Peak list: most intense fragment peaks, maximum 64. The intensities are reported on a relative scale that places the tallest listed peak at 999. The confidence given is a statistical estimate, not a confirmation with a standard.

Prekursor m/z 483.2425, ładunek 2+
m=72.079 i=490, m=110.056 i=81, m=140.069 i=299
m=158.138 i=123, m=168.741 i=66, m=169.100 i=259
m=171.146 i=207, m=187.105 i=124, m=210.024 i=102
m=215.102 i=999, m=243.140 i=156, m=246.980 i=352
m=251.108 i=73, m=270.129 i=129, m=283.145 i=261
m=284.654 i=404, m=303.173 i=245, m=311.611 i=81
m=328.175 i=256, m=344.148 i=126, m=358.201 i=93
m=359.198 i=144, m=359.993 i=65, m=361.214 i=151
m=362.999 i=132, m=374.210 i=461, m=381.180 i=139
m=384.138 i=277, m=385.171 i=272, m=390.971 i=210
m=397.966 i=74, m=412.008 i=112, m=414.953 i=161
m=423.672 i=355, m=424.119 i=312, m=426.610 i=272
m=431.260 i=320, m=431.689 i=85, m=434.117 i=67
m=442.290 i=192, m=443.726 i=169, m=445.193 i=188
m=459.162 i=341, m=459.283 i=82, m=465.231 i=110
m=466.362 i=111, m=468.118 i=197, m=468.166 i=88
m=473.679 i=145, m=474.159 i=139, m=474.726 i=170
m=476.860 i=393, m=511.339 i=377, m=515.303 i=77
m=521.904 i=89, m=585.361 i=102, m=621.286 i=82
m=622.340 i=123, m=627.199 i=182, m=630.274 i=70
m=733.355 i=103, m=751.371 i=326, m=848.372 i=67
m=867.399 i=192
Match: VDETFAQR (0.90)
Modifications: none
Molecular formula: C41H64N12O15
Calculated mass: 964.4614 Da
Mass error: +9.4 ppm
Bonds covered: 5 of 7
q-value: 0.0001
Protein: Aconitate hydratase (citB, I3R681)
Location: 512-519
Peak labels:
m=72.079 i=490 = imm(V), m=110.056 i=81 = unassigned, m=140.069 i=299 = unassigned
m=158.138 i=123 = unassigned, m=168.741 i=66 = unassigned, m=169.100 i=259 = unassigned
m=171.146 i=207 = unassigned, m=187.105 i=124 = a2+, m=210.024 i=102 = unassigned
m=215.102 i=999 = b2+, m=243.140 i=156 = unassigned, m=246.980 i=352 = unassigned
m=251.108 i=73 = unassigned, m=270.129 i=129 = unassigned, m=283.145 i=261 = unassigned
m=284.654 i=404 = unassigned, m=303.173 i=245 = y2+, m=311.611 i=81 = unassigned
m=328.175 i=256 = unassigned, m=344.148 i=126 = b3+, m=358.201 i=93 = unassigned
m=359.198 i=144 = unassigned, m=359.993 i=65 = unassigned, m=361.214 i=151 = unassigned
m=362.999 i=132 = unassigned, m=374.210 i=461 = y3+, m=381.180 i=139 = unassigned
m=384.138 i=277 = unassigned, m=385.171 i=272 = unassigned, m=390.971 i=210 = unassigned
m=397.966 i=74 = unassigned, m=412.008 i=112 = unassigned, m=414.953 i=161 = unassigned
m=423.672 i=355 = unassigned, m=424.119 i=312 = unassigned, m=426.610 i=272 = unassigned
m=431.260 i=320 = unassigned, m=431.689 i=85 = unassigned, m=434.117 i=67 = unassigned
m=442.290 i=192 = unassigned, m=443.726 i=169 = unassigned, m=445.193 i=188 = b4+
m=459.162 i=341 = unassigned, m=459.283 i=82 = unassigned, m=465.231 i=110 = unassigned
m=466.362 i=111 = unassigned, m=468.118 i=197 = unassigned, m=468.166 i=88 = unassigned
m=473.679 i=145 = unassigned, m=474.159 i=139 = unassigned, m=474.726 i=170 = p-NH3++
m=476.860 i=393 = unassigned, m=511.339 i=377 = unassigned, m=515.303 i=77 = unassigned
m=521.904 i=89 = unassigned, m=585.361 i=102 = unassigned, m=621.286 i=82 = unassigned
m=622.340 i=123 = y5+, m=627.199 i=182 = unassigned, m=630.274 i=70 = unassigned
m=733.355 i=103 = y6-H2O+, m=751.371 i=326 = y6+, m=848.372 i=67 = unassigned
m=867.399 i=192 = unassigned

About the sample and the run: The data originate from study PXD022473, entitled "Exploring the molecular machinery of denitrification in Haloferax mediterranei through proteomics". Sampled organism(s): Haloferax mediterranei ATCC 33500. Conditions of this sample: strain: R-4 (ATCC 33500); material: membrane fraction (detergent micelles); genotype: wild type; treatment: anaerobic with 50 mM nitrate (denitrifying); time: 6 days anaerobic incubation; medium: 20% salt water with 0.5% yeast extract; extract: Triton X-100 solubilised membrane proteins; method: reversed-phase peptide LC, positive ESI QTOF, Auto MS/MS. The peptides come from proteins digested with trypsin. MS2 fragmentation method: CID.